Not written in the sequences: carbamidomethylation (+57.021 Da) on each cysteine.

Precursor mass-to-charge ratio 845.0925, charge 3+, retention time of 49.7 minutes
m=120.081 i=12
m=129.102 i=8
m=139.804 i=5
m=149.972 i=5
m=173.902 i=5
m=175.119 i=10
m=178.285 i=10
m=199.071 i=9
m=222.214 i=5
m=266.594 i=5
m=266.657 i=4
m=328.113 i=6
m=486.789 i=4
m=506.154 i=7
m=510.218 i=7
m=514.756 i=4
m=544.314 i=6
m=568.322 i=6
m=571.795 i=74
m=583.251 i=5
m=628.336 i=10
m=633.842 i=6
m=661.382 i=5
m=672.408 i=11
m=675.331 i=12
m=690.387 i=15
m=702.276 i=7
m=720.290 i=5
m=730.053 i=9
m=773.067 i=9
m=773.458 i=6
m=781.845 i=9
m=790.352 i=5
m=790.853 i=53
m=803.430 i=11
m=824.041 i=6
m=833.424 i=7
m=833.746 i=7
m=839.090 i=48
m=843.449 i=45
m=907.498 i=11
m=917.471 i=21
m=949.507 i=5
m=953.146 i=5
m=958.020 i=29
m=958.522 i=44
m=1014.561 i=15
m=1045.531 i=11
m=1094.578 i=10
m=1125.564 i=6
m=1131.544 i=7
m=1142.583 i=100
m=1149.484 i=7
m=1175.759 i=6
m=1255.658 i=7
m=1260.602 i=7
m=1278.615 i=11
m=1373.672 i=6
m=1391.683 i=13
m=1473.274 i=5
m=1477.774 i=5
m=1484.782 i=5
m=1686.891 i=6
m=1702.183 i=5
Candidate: ESECITKPVSFLPQNKEEIER
Probability correct: 99%
Mods: only the fixed ones
Theoretical neutral mass: 2532.2530 Da
Precursor mass error: +1.1 ppm
Matched intensity: 71%
Cleavages seen: 14 of 20
Observed mass: 2532.256 Da
Order not fixed by the main ion series: E1-S2, P8-S10, E17-E20
Assignments: y1 = 175.119, y5 = 675.331, y6 = 803.430, y7 = 917.471, y8 = 1045.531, y9 = 1142.583, y9(2+) = 571.795, y10 = 1255.658, y10(2+) = 628.336, y14(2+) = 843.449, y15(2+) = 907.498, y16(2+) = 958.020, y17(2+) = 1014.561, y18(2+) = 1094.578, y18(3+) = 730.053, y19(3+) = 773.067, b4 = 506.154, b6 = 720.290, b10 = 1131.544, b11 = 1278.615, b12 = 1391.683, y8-NH3(2+) = 514.756, y9-NH3 = 1125.564, y16-NH3(2+) = 949.507, b2-H2O = 199.071, b3-H2O = 328.113, b6-H2O = 702.276, b11-H2O = 1260.602, b12-H2O = 1373.672, precursor-H2O(3+) = 839.090, int(PVSFL) = 544.314, immonium F = 120.081, y16(2+)+i = 958.522

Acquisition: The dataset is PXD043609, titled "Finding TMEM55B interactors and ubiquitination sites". The sample originates from Homo sapiens. Recorded for this sample: strain: U2OS; material: cells; genotype: overexpression of TMEM55B-GFP; extract: GFP immunoprecipitation, gel bands. Digestion enzyme: trypsin. Recorded with HCD fragmentation (instrument: Orbitrap Fusion Lumos).